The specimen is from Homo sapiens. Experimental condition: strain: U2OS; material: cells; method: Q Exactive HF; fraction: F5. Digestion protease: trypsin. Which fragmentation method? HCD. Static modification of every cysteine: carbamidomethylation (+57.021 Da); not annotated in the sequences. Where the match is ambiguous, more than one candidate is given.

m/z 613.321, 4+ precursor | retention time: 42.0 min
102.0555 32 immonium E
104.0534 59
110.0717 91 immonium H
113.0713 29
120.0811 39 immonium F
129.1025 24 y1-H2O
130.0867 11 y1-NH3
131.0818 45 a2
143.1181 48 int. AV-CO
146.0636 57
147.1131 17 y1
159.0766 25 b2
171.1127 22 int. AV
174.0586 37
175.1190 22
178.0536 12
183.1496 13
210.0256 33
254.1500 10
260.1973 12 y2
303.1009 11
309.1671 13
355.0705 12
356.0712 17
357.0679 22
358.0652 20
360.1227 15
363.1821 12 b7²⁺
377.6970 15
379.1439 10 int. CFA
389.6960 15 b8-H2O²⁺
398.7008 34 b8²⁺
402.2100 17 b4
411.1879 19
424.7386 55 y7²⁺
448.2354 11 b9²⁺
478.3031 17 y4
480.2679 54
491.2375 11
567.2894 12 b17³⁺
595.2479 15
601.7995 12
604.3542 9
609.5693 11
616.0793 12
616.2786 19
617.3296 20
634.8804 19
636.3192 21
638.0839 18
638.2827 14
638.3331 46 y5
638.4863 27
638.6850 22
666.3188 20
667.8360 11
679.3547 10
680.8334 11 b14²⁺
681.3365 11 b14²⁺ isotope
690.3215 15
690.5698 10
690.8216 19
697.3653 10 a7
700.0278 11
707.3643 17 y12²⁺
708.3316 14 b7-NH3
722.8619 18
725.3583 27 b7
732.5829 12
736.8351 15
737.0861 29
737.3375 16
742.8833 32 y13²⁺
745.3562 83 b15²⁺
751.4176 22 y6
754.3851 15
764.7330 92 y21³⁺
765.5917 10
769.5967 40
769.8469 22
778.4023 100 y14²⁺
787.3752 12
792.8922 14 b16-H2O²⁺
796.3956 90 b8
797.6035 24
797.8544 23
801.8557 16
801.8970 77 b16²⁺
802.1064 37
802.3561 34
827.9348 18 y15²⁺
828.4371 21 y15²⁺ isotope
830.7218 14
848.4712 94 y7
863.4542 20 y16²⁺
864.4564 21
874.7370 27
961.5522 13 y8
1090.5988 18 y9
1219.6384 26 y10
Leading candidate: GTSRPPEAVAAGHEELPLCFALK (0.99)
Intensity explained: 54%
Backbone bonds with an ion: 16 of 22
Source protein: Probable ATP-dependent RNA helicase DDX43 (DDX43, Q9NXZ2)
Position in protein: 53-75
Organism: Homo sapiens
Measured neutral mass: 2449.255 Da